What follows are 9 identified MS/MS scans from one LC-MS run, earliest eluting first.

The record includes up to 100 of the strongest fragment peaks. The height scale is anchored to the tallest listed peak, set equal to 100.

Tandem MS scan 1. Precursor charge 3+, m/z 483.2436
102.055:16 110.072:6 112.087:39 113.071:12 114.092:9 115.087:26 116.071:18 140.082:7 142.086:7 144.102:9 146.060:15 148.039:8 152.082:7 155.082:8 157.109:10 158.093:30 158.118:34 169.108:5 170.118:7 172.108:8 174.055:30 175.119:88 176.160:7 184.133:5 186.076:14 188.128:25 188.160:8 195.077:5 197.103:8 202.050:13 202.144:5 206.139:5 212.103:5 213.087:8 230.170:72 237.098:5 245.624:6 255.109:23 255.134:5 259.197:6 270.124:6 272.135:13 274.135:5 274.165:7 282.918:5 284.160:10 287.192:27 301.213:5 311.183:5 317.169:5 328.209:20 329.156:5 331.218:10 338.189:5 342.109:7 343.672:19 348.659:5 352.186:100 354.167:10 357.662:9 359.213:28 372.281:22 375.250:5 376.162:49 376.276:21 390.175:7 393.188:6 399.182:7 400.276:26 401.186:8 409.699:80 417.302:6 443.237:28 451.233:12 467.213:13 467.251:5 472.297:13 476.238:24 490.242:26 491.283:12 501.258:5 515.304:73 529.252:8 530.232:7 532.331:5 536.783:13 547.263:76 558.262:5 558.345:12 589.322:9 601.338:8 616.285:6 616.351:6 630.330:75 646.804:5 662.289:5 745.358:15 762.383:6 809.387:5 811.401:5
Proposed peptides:
1. [TMT6plex]-GLDDDRGPW[Dioxidation]R [probable, 90%]
Observed mass: 1446.709 Da
Annotation: 112.087 = immonium R-NH3; 155.082 = int GP; 157.109 = y1-H2O; 158.093 = y1-NH3; 175.119 = y1; 230.170 = cleaved tag; 245.624 = y3²⁺; 259.197 = a1; 272.135 = int DR; 274.135 = y4²⁺; 287.192 = b1; 311.183 = int RGP; 329.156 = int DRG; 343.672 = y5-NH3²⁺; 352.186 = y5²⁺; 372.281 = a2; 376.162 = y2-NH3; 393.188 = y2; 400.276 = b2; 401.186 = y6-NH3²⁺; 409.699 = y6²⁺; 451.233 = b6²⁺; 467.213 = y7²⁺; 490.242 = y3; 515.304 = b3; 529.252 = y4-H2O; 530.232 = y4-NH3; 547.263 = y4; 630.330 = b4; 745.358 = b5

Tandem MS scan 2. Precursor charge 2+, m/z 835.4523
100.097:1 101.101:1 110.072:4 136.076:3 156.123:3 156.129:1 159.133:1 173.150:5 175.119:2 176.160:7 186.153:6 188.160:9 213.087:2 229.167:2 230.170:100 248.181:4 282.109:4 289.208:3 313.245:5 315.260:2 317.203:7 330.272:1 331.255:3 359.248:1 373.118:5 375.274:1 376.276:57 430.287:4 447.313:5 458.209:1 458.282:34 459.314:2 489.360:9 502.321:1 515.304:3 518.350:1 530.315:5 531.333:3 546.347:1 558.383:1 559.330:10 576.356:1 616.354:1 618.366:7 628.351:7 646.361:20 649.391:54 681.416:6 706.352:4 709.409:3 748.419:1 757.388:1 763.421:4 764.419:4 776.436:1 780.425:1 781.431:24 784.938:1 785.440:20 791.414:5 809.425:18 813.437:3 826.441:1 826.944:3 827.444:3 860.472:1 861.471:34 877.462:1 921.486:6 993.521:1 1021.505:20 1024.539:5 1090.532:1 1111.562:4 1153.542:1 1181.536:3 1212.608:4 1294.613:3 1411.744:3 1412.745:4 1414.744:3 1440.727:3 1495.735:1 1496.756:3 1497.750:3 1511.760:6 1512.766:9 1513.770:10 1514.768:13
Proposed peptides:
1. [TMT6plex]-K[Succinyl]TSYPDC[Carbamidomethyl]IK[TMT6plex] [probable, 90%]
Observed mass: 1668.890 Da
Annotation: 136.076 = immonium Y; 213.087 = int PD; 230.170 = cleaved tag; 359.248 = y1-NH3; 373.118 = int PDC[Carbamidomethyl]; 376.276 = y1; 430.287 = a1; 458.282 = b1; 489.360 = y2; 531.333 = a2; 559.330 = b2; 618.366 = a3; 628.351 = b3-H2O; 646.361 = b3; 649.391 = y3; 764.419 = y4; 781.431 = a4; 791.414 = b4-H2O; 809.425 = b4; 826.441 = precursor-H2O²⁺; 826.944 = precursor-H2O²⁺ isotope; 827.444 = precursor-H2O²⁺ 2nd isotope; 861.471 = y5; 1021.505 = b6; 1024.539 = y6; 1111.562 = y7; 1153.542 = a7; 1181.536 = b7; 1212.608 = y8; 1294.613 = b8

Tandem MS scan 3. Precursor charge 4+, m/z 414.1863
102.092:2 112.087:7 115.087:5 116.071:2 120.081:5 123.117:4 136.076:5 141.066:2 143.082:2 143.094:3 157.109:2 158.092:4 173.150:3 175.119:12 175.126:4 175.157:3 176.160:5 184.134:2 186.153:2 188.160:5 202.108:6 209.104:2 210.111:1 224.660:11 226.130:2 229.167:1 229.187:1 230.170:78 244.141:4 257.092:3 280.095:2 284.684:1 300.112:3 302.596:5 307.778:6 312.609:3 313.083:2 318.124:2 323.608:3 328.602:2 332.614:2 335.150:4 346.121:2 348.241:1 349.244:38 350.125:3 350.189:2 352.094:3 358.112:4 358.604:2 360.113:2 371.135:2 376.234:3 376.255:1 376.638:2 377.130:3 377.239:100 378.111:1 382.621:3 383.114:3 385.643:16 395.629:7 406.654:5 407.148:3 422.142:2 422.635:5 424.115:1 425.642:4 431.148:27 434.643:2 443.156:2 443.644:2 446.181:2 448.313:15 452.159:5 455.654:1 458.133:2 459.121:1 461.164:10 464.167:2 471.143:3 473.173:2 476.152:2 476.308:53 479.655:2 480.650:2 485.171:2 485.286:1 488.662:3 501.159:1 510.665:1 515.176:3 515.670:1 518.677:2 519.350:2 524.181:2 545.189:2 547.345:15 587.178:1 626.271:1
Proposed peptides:
1. [TMT6plex]-FVAADAGEYQC[Carbamidomethyl]R, carrying a calcium ion in place of two protons (+37.947 Da) at an undetermined site [probable, 90%]
Observed mass: 1652.716 Da
Annotation: 112.087 = immonium R-NH3; 115.087 = int AA-CO; 120.081 = immonium F; 136.076 = immonium Y; 143.082 = int AA; 157.109 = y1-H2O; 158.092 = y1-NH3; 175.119 = y1; 230.170 = cleaved tag; 318.124 = y2-NH3; 335.150 = y2; 349.244 = a1; 377.239 = b1; 425.642 = y6²⁺; 446.181 = y3-NH3; 448.313 = a2; 452.159 = y7-H2O²⁺; 459.121 = int E[Cation:Ca]YQ; 461.164 = y7²⁺; 476.308 = b2; 518.677 = y8²⁺; 519.350 = a3; 545.189 = y9-H2O²⁺; 547.345 = b3; 626.271 = y4

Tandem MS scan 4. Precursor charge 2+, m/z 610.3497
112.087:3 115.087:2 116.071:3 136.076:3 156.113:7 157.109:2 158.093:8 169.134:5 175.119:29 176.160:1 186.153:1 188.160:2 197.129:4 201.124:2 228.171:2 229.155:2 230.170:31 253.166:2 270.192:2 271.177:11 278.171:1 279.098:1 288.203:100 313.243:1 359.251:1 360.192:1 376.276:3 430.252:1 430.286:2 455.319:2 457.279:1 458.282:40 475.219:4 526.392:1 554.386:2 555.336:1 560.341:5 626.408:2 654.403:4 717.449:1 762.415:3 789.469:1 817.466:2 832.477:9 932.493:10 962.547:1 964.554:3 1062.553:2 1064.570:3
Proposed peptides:
1. [TMT6plex]-K[Succinyl]PVYDLR [probable, 90%]
Observed mass: 1218.685 Da
Annotation: 112.087 = immonium R-NH3; 136.076 = immonium Y; 157.109 = y1-H2O; 158.093 = y1-NH3; 169.134 = int PV-CO; 175.119 = y1; 197.129 = int PV; 230.170 = cleaved tag; 270.192 = y2-H2O; 271.177 = y2-NH3; 279.098 = int YD; 288.203 = y2; 360.192 = int PVY; 430.286 = a1; 458.282 = b1; 475.219 = int PVYD; 555.336 = b2; 626.408 = a3; 654.403 = b3; 762.415 = y6; 789.469 = a4; 817.466 = b4; 932.493 = b5

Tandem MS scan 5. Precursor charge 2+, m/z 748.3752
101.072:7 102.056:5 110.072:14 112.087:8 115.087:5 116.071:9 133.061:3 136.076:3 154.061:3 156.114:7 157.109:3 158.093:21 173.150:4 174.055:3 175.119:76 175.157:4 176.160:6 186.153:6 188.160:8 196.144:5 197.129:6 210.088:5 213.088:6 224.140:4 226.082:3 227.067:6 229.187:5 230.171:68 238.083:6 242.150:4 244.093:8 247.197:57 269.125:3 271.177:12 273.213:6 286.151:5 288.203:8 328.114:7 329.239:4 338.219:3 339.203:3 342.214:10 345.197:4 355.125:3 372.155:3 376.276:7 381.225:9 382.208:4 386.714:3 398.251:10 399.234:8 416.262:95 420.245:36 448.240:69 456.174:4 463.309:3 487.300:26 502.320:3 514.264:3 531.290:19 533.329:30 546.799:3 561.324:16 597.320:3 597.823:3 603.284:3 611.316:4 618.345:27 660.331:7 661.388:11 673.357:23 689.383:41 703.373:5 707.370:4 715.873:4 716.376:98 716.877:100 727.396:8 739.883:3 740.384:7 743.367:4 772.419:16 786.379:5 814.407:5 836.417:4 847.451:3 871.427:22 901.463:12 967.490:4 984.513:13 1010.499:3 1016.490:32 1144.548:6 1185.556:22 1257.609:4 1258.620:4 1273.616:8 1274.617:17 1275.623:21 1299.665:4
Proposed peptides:
1. [TMT6plex]-W[Dioxidation]IGAM[Oxidation]EDQLR [probable, 90%]
Observed mass: 1494.736 Da
Annotation: 101.072 = immonium Q; 102.056 = immonium E; 112.087 = immonium R-NH3; 157.109 = y1-H2O; 158.093 = y1-NH3; 175.119 = y1; 230.171 = cleaved tag; 242.150 = int IGA; 271.177 = y2-NH3; 288.203 = y2; 398.251 = y3-H2O; 399.234 = y3-NH3; 416.262 = y3; 420.245 = a1; 448.240 = b1; 514.264 = y4-NH3; 531.290 = y4; 533.329 = a2; 561.324 = b2; 618.345 = b3; 660.331 = y5; 661.388 = a4; 689.383 = b4; 716.376 = precursor-CH4SO²⁺; 716.877 = precursor-CH4SO²⁺ isotope; 743.367 = y6-CH4SO; 772.419 = b5-CH4SO; 814.407 = y7-CH4SO; 836.417 = b5; 871.427 = y8-CH4SO; 901.463 = b6-CH4SO; 984.513 = y9-CH4SO; 1016.490 = b7-CH4SO; 1144.548 = b8-CH4SO

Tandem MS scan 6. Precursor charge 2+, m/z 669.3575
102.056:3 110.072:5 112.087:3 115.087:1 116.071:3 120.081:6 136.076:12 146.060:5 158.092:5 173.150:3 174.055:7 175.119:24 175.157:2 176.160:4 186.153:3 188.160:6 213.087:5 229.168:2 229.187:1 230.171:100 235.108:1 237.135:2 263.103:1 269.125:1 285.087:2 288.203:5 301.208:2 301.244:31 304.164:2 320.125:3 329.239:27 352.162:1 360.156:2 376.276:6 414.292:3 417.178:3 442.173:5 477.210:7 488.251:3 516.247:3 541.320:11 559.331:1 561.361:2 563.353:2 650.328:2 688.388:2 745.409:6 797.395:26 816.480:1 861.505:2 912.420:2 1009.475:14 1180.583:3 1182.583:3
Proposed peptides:
1. [TMT6plex]-VPDFGVW[Trp->Kynurenin]ER [probable, 90%]
Observed mass: 1336.700 Da
Annotation: 102.056 = immonium E; 112.087 = immonium R-NH3; 120.081 = immonium F; 158.092 = y1-NH3; 175.119 = y1; 213.087 = int PD; 230.171 = cleaved tag; 235.108 = int DF-CO; 263.103 = int DF; 301.244 = a1; 304.164 = y2; 320.125 = int W[Trp->Kynurenin]E; 329.239 = b1; 360.156 = int PDF; 417.178 = int PDFG; 477.210 = y3-NH3; 516.247 = int PDFGV; 541.320 = b3; 650.328 = y5; 688.388 = b4; 745.409 = b5; 797.395 = y6; 912.420 = y7; 1009.475 = y8

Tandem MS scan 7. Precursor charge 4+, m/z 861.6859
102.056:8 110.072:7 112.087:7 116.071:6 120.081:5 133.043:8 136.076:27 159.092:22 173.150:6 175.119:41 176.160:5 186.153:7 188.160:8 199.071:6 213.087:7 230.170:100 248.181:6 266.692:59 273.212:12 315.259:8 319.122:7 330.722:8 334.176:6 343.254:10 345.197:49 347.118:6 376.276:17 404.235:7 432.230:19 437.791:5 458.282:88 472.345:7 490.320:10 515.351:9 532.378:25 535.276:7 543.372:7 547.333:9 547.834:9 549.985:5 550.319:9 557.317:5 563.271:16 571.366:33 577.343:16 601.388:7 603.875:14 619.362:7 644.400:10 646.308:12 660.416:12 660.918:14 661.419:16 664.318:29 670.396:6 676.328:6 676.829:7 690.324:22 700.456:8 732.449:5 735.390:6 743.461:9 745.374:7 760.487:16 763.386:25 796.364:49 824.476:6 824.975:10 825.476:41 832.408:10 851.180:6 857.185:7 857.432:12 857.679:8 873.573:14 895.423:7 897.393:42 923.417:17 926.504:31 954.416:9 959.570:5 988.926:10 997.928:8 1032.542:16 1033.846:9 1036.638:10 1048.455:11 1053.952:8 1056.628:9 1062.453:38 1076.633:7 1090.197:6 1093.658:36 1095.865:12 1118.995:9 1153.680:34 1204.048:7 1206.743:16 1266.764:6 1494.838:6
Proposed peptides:
1. [TMT6plex]-DSMTVC[Carbamidomethyl]WNRPDSDGGSEIIGYIVEK[TMT6plex]R selected as M+1 [secure, 99%]
Observed mass: 3442.714 Da (M+1 peak)
Annotation: 102.056 = immonium E; 112.087 = immonium R-NH3; 133.043 = immonium C(cam); 136.076 = immonium Y; 159.092 = immonium W; 175.119 = y1; 213.087 = int PD; 230.170 = cleaved tag; 266.692 = y2²⁺; 319.122 = int C[Carbamidomethyl]W-CO; 334.176 = int IGY; 345.197 = b1; 347.118 = int C[Carbamidomethyl]W; 404.235 = a2; 432.230 = b2; 515.351 = y2-NH3; 532.378 = y2; 535.276 = a3; 547.333 = y7²⁺; 547.834 = y7²⁺ isotope; 563.271 = b3; 603.875 = y8²⁺; 644.400 = y3-NH3; 646.308 = b4-H2O; 660.416 = y9²⁺; 660.918 = y9²⁺ isotope; 661.419 = y3; 664.318 = b4; 690.324 = b9²⁺; 735.390 = a5; 743.461 = y4-NH3; 745.374 = b5-H2O; 760.487 = y4; 763.386 = b5; 796.364 = b11²⁺; 825.476 = y13²⁺; 857.185 = precursor-NH3⁴⁺; 857.432 = precursor-NH3⁴⁺ isotope; 857.679 = precursor-NH3⁴⁺ 2nd isotope; 873.573 = y5; 895.423 = a6; 897.393 = b13²⁺; 923.417 = b6; 926.504 = y15²⁺; 954.416 = b15²⁺; 988.926 = b16-H2O²⁺; 997.928 = b16²⁺; 1032.542 = y17²⁺; 1036.638 = y6; 1062.453 = b17²⁺; 1076.633 = y7-NH3; 1090.197 = b25³⁺; 1093.658 = y7; 1118.995 = b18²⁺; 1204.048 = b20²⁺; 1206.743 = y8

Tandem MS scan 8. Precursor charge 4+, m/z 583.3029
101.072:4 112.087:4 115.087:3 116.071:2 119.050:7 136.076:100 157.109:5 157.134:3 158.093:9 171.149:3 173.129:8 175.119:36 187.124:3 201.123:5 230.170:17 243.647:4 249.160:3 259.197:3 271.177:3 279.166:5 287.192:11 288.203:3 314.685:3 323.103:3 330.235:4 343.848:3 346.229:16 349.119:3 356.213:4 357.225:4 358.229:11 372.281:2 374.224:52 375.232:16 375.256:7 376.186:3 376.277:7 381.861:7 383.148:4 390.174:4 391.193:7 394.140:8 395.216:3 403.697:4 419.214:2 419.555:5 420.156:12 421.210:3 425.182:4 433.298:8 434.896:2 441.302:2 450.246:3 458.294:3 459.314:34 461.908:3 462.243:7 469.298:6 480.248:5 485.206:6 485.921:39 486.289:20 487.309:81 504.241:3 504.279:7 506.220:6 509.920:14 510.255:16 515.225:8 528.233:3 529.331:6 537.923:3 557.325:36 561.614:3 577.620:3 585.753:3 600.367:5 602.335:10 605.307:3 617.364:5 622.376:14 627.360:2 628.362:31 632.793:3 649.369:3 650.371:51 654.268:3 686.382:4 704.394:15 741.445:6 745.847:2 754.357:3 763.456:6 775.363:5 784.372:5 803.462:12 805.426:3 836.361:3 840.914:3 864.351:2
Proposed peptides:
1. [TMT6plex]-GSIYLAGQNLQDVSLESLR + a calcium ion in place of two protons (+37.947 Da) (site open) [probable, 90%]
Observed mass: 2329.182 Da
Annotation: 101.072 = immonium Q; 112.087 = immonium R-NH3; 136.076 = immonium Y; 157.109 = y1-H2O; 158.093 = y1-NH3; 173.129 = int SI-CO; 175.119 = y1; 201.123 = int SI; 230.170 = cleaved tag; 259.197 = a1; 271.177 = y2-NH3; 287.192 = b1; 288.203 = y2; 346.229 = a2; 356.213 = b2-H2O; 357.225 = y3-H2O; 374.224 = b2; 375.232 = y3; 459.314 = a3; 469.298 = b3-H2O; 487.309 = b3; 504.279 = y4; 617.364 = y5; 622.376 = a4; 650.371 = b4; 686.382 = y6-H2O; 704.394 = y6; 763.456 = b5; 775.363 = y14-H2O²⁺; 784.372 = y14²⁺; 803.462 = y7; 840.914 = y15²⁺

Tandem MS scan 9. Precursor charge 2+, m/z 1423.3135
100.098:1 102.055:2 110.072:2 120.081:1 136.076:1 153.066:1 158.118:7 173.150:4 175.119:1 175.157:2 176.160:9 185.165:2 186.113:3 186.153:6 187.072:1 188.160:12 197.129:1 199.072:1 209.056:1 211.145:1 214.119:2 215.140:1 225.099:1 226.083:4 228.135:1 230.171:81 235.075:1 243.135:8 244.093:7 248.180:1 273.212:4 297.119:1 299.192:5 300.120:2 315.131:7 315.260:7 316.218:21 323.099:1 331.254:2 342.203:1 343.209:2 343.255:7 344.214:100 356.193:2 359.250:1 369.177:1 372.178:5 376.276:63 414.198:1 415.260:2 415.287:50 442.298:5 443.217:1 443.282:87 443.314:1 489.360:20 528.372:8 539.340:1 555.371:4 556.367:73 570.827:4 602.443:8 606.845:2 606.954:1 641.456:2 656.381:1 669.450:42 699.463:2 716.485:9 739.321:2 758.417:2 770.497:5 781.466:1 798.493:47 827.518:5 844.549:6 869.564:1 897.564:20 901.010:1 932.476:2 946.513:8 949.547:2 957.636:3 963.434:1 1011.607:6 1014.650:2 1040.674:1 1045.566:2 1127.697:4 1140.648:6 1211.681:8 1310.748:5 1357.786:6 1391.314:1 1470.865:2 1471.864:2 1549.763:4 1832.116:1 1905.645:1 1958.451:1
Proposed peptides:
1. [TMT6plex]-NVILEVNEAVLTESM[Oxidation]IQNLIK[TMT6plex] selected as M+1 [secure, 99%]
Observed mass: 2844.612 Da (M+1 peak)
Annotation: 102.055 = immonium E; 197.129 = int LT-H2O; 214.119 = int VN; 215.140 = int LT; 226.083 = int NE-H2O; 228.135 = int NL; 230.171 = cleaved tag; 235.075 = int SM[Oxidation]; 243.135 = int LE; 244.093 = int NE; 297.119 = int NEA-H2O; 315.131 = int NEA; 316.218 = a1; 342.203 = int LEV; 344.214 = b1; 356.193 = int IQN; 359.250 = y1-NH3; 376.276 = y1; 414.198 = int VNEA; 415.287 = a2; 443.282 = b2; 489.360 = y2; 528.372 = a3; 539.340 = b3-NH3; 556.367 = b3; 602.443 = y3; 641.456 = a4; 669.450 = b4; 699.463 = y4-NH3; 716.485 = y4; 770.497 = a5; 781.466 = b5-NH3; 798.493 = b5; 827.518 = y5-NH3; 844.549 = y5; 869.564 = a6; 897.564 = b6; 957.636 = y6; 1011.607 = b7; 1040.674 = y7-CH4SO; 1127.697 = y8-CH4SO; 1140.648 = b8; 1211.681 = b9; 1310.748 = b10; 1357.786 = y10-CH4SO; 1470.865 = y11-CH4SO; 1471.864 = y11-CH4SO isotope

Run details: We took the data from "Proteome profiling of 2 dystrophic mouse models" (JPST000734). Organism: Mus musculus. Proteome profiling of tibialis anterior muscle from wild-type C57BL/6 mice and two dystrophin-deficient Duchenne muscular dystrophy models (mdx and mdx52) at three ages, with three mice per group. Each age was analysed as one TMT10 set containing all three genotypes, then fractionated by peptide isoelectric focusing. Conditions of this sample: strain: C57BL/6 background; material: tibialis anterior muscle; health: mixed: healthy and Duchenne muscular dystrophy models; time: 16 weeks of age; multiplexed genotypes: wild type, mdx, mdx52 (3 mice each); fraction: IEF fraction 38. Digestion enzyme: trypsin. Peptides were fragmented with HCD and the spectra were recorded on Q Exactive.